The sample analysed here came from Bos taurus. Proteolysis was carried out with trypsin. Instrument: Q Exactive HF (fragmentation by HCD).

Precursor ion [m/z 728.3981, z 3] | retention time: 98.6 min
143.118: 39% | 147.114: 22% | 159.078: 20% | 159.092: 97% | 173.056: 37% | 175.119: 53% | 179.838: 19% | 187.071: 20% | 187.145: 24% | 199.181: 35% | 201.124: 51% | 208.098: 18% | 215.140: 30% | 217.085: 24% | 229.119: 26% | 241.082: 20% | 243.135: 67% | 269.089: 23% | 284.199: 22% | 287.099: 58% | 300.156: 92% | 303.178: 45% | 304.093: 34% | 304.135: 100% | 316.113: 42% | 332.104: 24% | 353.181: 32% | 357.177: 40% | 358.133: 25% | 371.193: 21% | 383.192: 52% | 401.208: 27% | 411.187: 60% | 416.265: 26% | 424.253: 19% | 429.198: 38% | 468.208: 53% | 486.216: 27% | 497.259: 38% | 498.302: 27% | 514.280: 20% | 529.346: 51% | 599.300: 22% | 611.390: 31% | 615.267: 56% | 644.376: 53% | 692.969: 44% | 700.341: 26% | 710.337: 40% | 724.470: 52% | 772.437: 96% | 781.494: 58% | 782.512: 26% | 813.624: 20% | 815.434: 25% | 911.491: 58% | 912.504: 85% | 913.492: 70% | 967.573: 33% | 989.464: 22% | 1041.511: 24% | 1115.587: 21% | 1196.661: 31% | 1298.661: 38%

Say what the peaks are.
immonium W	159.09
y1	175.12
int LLG	284.20
y2	303.18
int DIQ	357.18
y3	416.27
b4	498.30
y4	529.35
b5	611.39
y5	644.38
b6	724.47
y6	772.44
b7	781.49
b8	967.57
y9	1115.59
b11	1298.66

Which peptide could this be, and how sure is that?
- RLVELLGWTDDIQDLIQR (0.99)

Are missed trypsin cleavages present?
The enzyme failed to cut after R1, giving a count of 1.

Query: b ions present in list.
b4, b5, b6, b7, b8 and b11.

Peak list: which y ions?
y1, y2, y3, y4, y5, y6 and y9.

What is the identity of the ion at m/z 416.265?
The identity of the m/z 416.265 peak is y3: the last 3 residues (IQR), charge 1+.